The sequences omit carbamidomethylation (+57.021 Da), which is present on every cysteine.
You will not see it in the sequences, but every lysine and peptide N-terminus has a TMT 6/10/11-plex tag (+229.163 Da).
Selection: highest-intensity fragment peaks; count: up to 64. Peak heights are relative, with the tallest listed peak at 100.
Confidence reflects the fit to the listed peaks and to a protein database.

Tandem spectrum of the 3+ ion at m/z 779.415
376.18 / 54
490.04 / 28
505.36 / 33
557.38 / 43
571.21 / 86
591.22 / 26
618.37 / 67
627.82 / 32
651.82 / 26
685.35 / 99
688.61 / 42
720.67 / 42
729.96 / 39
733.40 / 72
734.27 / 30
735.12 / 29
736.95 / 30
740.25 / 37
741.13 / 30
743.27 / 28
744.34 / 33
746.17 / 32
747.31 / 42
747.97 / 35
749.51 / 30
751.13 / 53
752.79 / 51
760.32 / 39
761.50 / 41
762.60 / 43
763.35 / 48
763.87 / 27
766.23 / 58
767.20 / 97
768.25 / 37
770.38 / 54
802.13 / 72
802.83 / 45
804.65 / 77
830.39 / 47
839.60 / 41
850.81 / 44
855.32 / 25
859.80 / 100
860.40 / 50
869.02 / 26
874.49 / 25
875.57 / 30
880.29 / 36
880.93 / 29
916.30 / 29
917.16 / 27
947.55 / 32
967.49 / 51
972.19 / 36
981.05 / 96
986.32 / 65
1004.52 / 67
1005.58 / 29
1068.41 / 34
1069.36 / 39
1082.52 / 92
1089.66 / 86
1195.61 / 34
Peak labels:
376.18: y1
505.36: y2
571.21: b9++
618.37: y3
627.82: b10++
685.35: b11++
733.40: y4
734.27: y4 iso1
746.17: y11++
767.20: b12++
802.83: b13++
859.80: b14++
916.30: b15++
947.55: b7
967.49: y6
981.05: b16++
1004.52: b8
1082.52: y7
1195.61: y8
Best match: PYGIDATGHIDYADLEK, probability 0.99
Modifications: only the fixed ones
Formula: C100[13C]8H164N22[15N]2O33
Calculated monoisotopic mass: 2335.2102 Da
Share of listed intensity explained: 39%
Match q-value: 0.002
From protein: Serine hydroxymethyltransferase (glyA, Q8XA55)
Protein positions: 144-160
Neutral mass: 2335.223 Da
Cleavage: one end was not made by the enzyme

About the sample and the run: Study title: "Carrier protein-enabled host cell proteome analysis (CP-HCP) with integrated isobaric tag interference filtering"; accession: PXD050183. Species: Escherichia coli. Sample conditions: strain: DH5-alpha; material: cell lysate digest; medium: LB broth. The digestion used trypsin. Spectra were acquired by CID fragmentation; the instrument was Orbitrap Fusion. Expect fragment mass errors of up to 0.5 m/z.